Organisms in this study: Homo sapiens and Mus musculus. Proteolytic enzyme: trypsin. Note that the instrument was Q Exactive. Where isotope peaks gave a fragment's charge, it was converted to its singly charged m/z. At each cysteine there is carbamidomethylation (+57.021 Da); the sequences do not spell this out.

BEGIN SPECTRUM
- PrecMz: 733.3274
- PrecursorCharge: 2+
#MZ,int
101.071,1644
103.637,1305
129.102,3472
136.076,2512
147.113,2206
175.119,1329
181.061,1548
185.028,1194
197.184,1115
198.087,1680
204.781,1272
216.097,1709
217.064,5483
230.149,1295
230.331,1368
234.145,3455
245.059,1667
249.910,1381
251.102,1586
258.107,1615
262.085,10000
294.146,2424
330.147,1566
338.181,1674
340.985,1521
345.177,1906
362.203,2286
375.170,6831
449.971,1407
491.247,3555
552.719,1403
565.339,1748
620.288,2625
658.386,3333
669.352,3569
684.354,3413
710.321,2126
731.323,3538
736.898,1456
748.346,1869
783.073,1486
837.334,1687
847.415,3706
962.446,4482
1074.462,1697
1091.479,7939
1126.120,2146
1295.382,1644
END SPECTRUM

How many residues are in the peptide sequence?
It has 12 residues.

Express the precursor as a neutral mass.
That works out to 1464.640 Da: (m/z − 1.00728) × 2.

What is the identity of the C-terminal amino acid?
That is lysine (K).

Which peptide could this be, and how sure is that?
M[Oxidation]NIEDVQEEQSK
Confidence: 99%
Not ruled out: none close

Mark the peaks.
147.113 y1 | 234.145 y2 | 362.203 y3 | 491.247 y4 | 620.288 y5 | 748.346 y6 | 847.415 y7 | 962.446 y8 | 1091.479 y9 | 262.085 b2 | 375.170 b3 | 129.102 y1-H2O | 345.177 y3-NH3 | 731.323 y6-NH3 | 1074.462 y9-NH3 | 198.087 b2-CH4SO | 245.059 b2-NH3 | 216.097 int(QS) | 258.107 int(QE) | 101.071 immonium Q

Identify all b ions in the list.
b2 and b3.

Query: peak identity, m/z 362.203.
Peak m/z 362.203 -> y3: the last 3 residues (QSK), charge 1+.

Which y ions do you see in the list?
y1, y2, y3, y4, y5, y6, y7, y8 and y9.